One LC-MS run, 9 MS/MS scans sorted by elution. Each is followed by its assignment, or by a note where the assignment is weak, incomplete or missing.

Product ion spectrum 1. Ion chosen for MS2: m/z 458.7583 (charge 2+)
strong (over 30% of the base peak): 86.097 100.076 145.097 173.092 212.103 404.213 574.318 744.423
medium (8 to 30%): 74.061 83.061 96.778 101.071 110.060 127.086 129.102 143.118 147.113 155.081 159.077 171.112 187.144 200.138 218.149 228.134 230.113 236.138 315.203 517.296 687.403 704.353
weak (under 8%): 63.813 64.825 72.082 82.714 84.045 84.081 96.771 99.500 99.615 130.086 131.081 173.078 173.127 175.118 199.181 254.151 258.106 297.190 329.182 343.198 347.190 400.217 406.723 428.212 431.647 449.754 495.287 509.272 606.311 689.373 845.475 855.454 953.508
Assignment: ATGLGLADAK
Reliability: 0.99
Other contenders: none in contention
Mods: none
Intensity explained: 78%
Peptide ends: one end was not made by the enzyme
Annotation:
  74.061 immonium T
  84.081 immonium K-17
  86.097 immonium L/I
  129.102 y1-18
  130.086 y1-17
  131.081 int TG-28
  143.118 int GL-28
  145.097 a2
  147.113 y1
  155.081 b2-18
  159.077 int TG
  171.112 int GL
  173.092 b2
  200.138 y2-18
  212.103 b3-18
  218.149 y2
  228.134 int GLG
  230.113 b3
  258.106 int ADA
  315.203 a4
  329.182 int TGLG
  343.198 b4
  400.217 b5
  404.213 y4
  449.754 precursor-18^2+
  495.287 b6-18
  517.296 y5
  574.318 y6
  687.403 y7
  744.423 y8
  845.475 y9

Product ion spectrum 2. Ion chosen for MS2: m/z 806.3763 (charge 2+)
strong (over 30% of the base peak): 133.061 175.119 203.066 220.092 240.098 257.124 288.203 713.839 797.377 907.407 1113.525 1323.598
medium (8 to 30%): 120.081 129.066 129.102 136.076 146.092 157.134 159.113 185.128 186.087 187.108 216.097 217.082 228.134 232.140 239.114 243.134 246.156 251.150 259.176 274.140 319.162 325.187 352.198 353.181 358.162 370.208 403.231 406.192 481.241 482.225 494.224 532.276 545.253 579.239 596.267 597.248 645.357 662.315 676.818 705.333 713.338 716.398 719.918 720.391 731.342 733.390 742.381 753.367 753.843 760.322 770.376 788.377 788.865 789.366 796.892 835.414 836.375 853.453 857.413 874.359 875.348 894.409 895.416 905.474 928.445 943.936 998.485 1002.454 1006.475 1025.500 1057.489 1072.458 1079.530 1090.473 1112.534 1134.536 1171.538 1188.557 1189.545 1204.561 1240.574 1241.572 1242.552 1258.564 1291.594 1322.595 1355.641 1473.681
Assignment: QQIEDYDKSVSVSN
Reliability: 0.99
Other contenders: none in contention
Mods: none
Intensity explained: 38%
Peptide ends: one end was not made by the enzyme
Annotation:
  133.061 y1
  136.076 immonium Y
  203.066 y2-17
  220.092 y2
  239.114 b2-18
  240.098 b2-17
  257.124 b2
  274.140 int SVS
  319.162 y3
  352.198 b3-18
  353.181 b3-17
  358.162 int IED
  370.208 b3
  406.192 y4
  481.241 b4-18
  482.225 b4-17
  494.224 int YDKS
  545.253 b9-18^2+
  596.267 b5-18
  597.248 b5-17
  720.391 y7
  731.342 b13-18^2+
  760.322 b6-17
  797.377 precursor-18^2+
  835.414 y8
  874.359 b7-18
  875.348 b7-17
  998.485 y9
  1002.454 b8-18
  1090.473 b9-17
  1113.525 y10
  1188.557 b10-18
  1189.545 b10-17
  1242.552 y11
  1355.641 y12

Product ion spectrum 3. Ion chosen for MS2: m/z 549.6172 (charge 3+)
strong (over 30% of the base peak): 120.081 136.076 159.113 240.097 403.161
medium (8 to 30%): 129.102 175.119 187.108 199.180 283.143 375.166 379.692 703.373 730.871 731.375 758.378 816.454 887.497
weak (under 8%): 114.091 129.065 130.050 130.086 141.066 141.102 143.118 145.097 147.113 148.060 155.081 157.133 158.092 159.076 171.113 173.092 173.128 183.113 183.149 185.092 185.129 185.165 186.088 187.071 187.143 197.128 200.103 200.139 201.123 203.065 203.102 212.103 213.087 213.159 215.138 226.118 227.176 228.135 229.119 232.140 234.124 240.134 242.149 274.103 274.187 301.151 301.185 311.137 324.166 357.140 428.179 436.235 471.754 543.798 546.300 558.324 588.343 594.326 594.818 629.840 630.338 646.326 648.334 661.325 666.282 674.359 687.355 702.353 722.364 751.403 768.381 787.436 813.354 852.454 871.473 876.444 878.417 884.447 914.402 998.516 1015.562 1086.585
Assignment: SVSDATAQAIDK[Carbamidomethyl]EVR
Reliability: 0.55
Other contenders: SVSDATAQAIDKE[Carbamidomethyl]VR (confidence 0.15)
The fragments leave the site open.
Annotation (first sequence):
  158.092 y1-17
  159.113 a2
  175.119 y1
  187.108 b2
  274.103 int SDA
  274.187 y2
  301.151 int TAQ
  543.798 y9^2+
  588.343 y4
  594.326 y10^2+
  629.840 y11^2+
  630.338 y11^2+ isotope
  687.355 y12^2+
  703.373 y5
  722.364 y13-17^2+
  730.871 y13^2+
  731.375 y13^2+ isotope
  816.454 y6
  887.497 y7
  998.516 y8-17
  1015.562 y8
  1086.585 y9

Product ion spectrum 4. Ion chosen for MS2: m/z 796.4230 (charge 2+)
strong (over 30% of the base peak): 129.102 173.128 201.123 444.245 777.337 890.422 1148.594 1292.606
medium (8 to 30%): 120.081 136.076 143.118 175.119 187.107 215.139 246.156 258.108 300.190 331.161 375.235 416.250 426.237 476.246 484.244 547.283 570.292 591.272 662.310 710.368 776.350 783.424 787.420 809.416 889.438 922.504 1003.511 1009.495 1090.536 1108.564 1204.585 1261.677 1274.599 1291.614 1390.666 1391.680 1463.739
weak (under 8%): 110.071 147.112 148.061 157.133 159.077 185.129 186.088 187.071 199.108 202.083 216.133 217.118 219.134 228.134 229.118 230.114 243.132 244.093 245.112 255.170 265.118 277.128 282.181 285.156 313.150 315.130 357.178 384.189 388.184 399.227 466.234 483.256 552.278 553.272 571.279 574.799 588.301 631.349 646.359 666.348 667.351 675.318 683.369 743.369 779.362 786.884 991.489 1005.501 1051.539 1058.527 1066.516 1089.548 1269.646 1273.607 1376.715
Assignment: KSDLPEIYVGDTVR
Reliability: 0.99
Other contenders: none in contention
Mods: none
Intensity explained: 28%
Peptide ends: one end was not made by the enzyme
Annotation:
  136.076 immonium Y
  175.119 y1
  199.108 b2-17
  216.133 b2
  313.150 b3-18
  331.161 b3
  375.235 y3
  416.250 a4
  426.237 b4-18
  444.245 b4
  547.283 y5
  574.799 y10^2+
  631.349 y11^2+
  646.359 y6
  783.424 b7
  787.420 precursor-18^2+
  809.416 y7
  922.504 y8
  1051.539 y9
  1148.594 y10
  1261.677 y11
  1376.715 y12
  1463.739 y13

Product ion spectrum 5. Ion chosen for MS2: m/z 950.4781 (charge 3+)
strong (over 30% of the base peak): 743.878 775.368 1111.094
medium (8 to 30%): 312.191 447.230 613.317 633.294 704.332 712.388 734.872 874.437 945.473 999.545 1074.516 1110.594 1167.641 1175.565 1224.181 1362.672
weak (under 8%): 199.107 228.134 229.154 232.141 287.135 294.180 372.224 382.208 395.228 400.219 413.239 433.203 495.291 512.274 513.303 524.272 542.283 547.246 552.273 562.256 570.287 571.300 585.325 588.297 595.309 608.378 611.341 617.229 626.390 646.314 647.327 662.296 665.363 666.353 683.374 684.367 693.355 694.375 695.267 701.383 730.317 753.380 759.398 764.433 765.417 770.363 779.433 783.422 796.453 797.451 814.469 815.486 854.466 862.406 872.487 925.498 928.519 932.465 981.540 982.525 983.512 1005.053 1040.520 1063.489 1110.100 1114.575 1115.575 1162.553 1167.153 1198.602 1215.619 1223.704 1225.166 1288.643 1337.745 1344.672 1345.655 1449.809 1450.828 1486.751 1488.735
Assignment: TPLTEAVAAADSQGRFLSNTEVQAASGR via the M+2 peak
Reliability: 0.65
Other contenders: TPLTEAVAAADSQGRFLSN[Deamidated]TEVQAASGR via the M+1 peak (confidence 0.20)
Either deamidation, or the instrument picked a heavier isotope.
Annotation (first sequence):
  199.107 b2
  232.141 y2
  294.180 b3-18
  312.191 b3
  395.228 b4-18
  413.239 b4
  524.272 b5-18
  542.283 b5
  571.300 y6-18
  585.325 a6
  595.309 b6-18
  613.317 b6
  694.375 b7-18
  712.388 b7
  734.872 b15^2+
  759.398 y14-18^2+
  765.417 b8-18
  783.422 b8
  854.466 b9
  925.498 b10
  1040.520 b11
  1362.672 y13-17

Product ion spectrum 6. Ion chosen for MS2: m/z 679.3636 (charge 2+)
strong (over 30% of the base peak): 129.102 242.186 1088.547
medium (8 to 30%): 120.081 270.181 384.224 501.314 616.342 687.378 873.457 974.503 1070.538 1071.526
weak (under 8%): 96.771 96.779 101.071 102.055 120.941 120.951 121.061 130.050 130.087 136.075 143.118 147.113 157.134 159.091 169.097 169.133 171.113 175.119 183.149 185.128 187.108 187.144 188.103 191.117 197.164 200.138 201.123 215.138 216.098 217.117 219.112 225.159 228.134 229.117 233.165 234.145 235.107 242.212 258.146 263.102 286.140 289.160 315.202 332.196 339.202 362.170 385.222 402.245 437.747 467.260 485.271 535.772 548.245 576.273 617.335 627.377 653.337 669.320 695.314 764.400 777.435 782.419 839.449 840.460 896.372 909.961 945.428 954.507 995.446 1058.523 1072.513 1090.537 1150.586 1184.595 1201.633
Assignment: [Carbamidomethyl]-VINTWADVLNR
Reliability: 0.40
Other contenders: [Carbamidomethyl]-VLNTWADVLNR (confidence 0.40)
Leucine and isoleucine cannot be told apart here.
Annotation (first sequence):
  129.102 a1
  159.091 immonium W
  175.119 y1
  188.103 int NT-28
  200.138 int IN-28
  216.098 int NT
  228.134 int IN
  242.186 a2
  270.181 b2
  286.140 int ADV
  289.160 y2
  384.224 b3
  385.222 y3-17
  402.245 y3
  467.260 b4-18
  485.271 b4
  501.314 y4
  535.772 y9-18^2+
  616.342 y5
  653.337 b5-18
  687.378 y6
  873.457 y7
  974.503 y8
  1070.538 y9-18
  1071.526 y9-17
  1088.547 y9
  1184.595 y10-17
  1201.633 y10

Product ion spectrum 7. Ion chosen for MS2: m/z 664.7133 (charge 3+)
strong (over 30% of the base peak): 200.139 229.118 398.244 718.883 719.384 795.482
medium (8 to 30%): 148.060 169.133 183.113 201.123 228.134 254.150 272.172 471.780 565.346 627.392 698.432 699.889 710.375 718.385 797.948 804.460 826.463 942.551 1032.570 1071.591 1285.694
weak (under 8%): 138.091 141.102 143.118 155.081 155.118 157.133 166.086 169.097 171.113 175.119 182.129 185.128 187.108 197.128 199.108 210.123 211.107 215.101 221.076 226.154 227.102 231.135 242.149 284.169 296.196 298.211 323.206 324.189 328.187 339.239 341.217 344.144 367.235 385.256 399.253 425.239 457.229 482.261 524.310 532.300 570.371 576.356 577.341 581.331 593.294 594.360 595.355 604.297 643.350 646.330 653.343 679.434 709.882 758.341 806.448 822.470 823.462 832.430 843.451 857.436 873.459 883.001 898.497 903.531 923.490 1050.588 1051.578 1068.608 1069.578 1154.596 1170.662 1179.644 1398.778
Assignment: QVIGPVLDVEFPAGK[Carbamidomethyl]LPR
Reliability: 0.90
Other contenders: none in contention
Mods: carbamidomethylation on K15
Intensity explained: 67%
Annotation:
  141.102 int PA-28
  143.118 int IG-28
  155.081 int GP
  169.097 int PA
  169.133 int PV-28
  171.113 int IG
  175.119 y1
  187.108 int DV-28
  197.128 int PV
  200.139 a2
  201.123 int LD-28
  210.123 b2-18
  211.107 b2-17
  215.101 int DV
  228.134 b2
  229.118 int LD
  254.150 int GPV
  272.172 y2
  323.206 b3-18
  324.189 b3-17
  328.187 int VLD
  341.217 b3
  344.144 int DVE
  367.235 int VIGP
  385.256 y3
  398.244 b4
  425.239 int PVLD
  457.229 int LDVE
  471.780 y8^2+
  524.310 int PVLDV
  570.371 y4
  576.356 b6-18
  577.341 b6-17
  594.360 b6
  627.392 y5
  643.350 y11^2+
  698.432 y6
  699.889 y12^2+
  795.482 y7
  797.948 y14^2+
  804.460 b8-18
  822.470 b8
  826.463 y15^2+
  883.001 y16^2+
  903.531 b9-18
  942.551 y8
  1032.570 b10-18
  1050.588 b10
  1071.591 y9
  1170.662 y10
  1179.644 b11-18
  1285.694 y11
  1398.778 y12

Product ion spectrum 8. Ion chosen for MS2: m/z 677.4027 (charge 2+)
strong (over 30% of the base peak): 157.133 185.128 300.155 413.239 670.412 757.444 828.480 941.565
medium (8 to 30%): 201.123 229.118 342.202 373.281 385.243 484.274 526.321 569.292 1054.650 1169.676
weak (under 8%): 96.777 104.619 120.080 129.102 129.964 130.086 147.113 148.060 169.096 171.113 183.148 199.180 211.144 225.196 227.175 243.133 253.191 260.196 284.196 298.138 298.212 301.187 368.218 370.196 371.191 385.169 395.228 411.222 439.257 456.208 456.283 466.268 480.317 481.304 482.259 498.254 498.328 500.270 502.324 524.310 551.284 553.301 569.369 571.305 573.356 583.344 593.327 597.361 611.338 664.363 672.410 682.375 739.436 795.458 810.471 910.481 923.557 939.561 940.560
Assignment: AIDLLASPAELLK
Reliability: 0.99
Other contenders: none in contention
Mods: none
Intensity explained: 84%
Peptide ends: one end was not made by the enzyme
Annotation:
  129.102 y1-18
  130.086 y1-17
  147.113 y1
  157.133 a2
  169.096 int PA
  185.128 b2
  199.180 int LL-28
  201.123 int ID-28
  227.175 int LL
  229.118 int ID
  243.133 int EL
  260.196 y2
  298.138 int PAE
  298.212 int LLA
  300.155 b3
  342.202 int IDL
  373.281 y3
  385.169 int SPAE
  385.243 a4
  395.228 b4-18
  411.222 int PAEL
  413.239 b4
  498.328 a5
  502.324 y4
  524.310 int PAELL
  526.321 b5
  573.356 y5
  597.361 b6
  670.412 y6
  739.436 y7-18
  757.444 y7
  810.471 y8-18
  828.480 y8
  923.557 y9-18
  941.565 y9
  1054.650 y10
  1169.676 y11

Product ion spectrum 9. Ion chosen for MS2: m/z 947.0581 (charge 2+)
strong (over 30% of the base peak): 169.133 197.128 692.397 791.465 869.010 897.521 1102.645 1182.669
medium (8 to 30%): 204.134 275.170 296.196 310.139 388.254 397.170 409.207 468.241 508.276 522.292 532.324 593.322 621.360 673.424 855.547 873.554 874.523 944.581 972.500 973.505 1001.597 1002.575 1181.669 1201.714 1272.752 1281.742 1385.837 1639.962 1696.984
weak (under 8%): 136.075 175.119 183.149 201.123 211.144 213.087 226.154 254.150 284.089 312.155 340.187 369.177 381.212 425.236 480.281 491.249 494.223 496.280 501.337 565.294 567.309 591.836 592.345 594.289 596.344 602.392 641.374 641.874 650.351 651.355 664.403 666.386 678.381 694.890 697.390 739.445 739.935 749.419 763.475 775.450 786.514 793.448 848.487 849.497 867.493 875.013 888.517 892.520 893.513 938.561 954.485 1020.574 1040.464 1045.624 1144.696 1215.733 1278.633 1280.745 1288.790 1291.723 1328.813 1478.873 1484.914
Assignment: none found

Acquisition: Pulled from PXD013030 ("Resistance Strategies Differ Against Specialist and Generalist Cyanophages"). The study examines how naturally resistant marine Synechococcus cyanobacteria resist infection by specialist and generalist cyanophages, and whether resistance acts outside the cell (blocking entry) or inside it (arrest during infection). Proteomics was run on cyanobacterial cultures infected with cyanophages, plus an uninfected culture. The sample: organism: Synechococcus; treatment: cyanophage infection. enzyme=trypsin. Mass spectrometer: Q Exactive. Fragmentation method: HCD.